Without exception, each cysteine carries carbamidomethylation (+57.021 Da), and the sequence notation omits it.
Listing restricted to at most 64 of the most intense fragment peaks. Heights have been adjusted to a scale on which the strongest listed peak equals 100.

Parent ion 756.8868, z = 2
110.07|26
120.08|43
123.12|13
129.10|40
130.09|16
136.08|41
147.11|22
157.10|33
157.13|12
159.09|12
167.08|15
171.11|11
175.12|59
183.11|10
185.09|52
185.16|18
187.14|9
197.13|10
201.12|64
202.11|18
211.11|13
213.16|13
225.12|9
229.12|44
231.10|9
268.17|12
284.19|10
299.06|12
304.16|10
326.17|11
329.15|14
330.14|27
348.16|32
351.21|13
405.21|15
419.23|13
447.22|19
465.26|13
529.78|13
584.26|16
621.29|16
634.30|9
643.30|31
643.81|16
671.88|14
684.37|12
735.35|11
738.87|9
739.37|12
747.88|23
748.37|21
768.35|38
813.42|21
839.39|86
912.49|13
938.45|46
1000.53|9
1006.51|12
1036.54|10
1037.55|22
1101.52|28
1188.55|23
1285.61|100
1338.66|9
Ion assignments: y1 (175.12) | a2 (197.13) | b2 (225.12) | y2 (304.16) | b3 (326.17) | y7^2 (465.26) | y8^2 (529.78) | b5 (584.26) | y5-NH3 (684.37) | p-H2O^2 (747.88) | p-NH3^2 (748.37) | y6-NH3 (813.42) | y7-NH3 (912.49) | b11 (1338.66)
What it could be:
#1 (pyro)-QLTEEVEQLRER: 0.99
Modified residues: cyclisation to pyroglutamate on the N-terminus
Formula: C63H105N19O24
Mass error: +0.7 ppm
Backbone bonds with an ion: 6 of 11
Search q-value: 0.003
Neutral mass: 1511.759 Da
Order taken from the database: Q1-L2, V6-R10

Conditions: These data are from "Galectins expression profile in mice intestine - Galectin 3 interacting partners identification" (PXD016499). Sample organism: Mus musculus. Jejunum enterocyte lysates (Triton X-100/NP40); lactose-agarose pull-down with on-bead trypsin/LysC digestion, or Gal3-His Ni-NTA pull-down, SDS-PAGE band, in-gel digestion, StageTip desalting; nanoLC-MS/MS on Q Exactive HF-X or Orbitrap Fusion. Recorded for this sample: strain: C57BL/6; material: jejunum enterocytes. Protease for the digest: trypsin. Method used for fragmentation: HCD.